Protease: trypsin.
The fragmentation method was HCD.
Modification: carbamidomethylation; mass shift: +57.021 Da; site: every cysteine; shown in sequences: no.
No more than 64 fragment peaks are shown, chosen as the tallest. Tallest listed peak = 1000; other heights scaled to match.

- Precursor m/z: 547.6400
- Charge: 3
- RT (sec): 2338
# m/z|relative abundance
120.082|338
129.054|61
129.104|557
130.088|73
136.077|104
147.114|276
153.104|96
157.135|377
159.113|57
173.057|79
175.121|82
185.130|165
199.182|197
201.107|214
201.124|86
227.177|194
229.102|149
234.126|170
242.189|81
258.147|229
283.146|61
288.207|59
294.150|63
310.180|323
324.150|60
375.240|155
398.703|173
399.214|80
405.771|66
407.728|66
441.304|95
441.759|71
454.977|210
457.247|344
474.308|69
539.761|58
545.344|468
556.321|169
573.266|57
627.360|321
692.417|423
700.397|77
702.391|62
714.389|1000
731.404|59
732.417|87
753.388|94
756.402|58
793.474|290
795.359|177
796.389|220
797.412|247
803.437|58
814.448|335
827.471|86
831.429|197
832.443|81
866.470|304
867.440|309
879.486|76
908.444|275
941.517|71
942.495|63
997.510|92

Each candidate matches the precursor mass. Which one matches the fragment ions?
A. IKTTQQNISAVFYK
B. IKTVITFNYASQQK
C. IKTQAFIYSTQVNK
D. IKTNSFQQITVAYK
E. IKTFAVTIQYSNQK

A.

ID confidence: 0.99
Peak annotations: y1 (147.114), y2 (310.180), y3 (457.247), y4 (556.321), y5 (627.360), y6 (714.389), y7 (827.471), y8 (941.517), b2 (242.189), b6 (700.397), b7 (814.448), b7++ (407.728), y1-H2O (129.104), y1-NH3 (130.088), b7-NH3 (797.412), b7-NH3++ (399.214), int(SAV) (258.147), imm F (120.082), imm Y (136.077)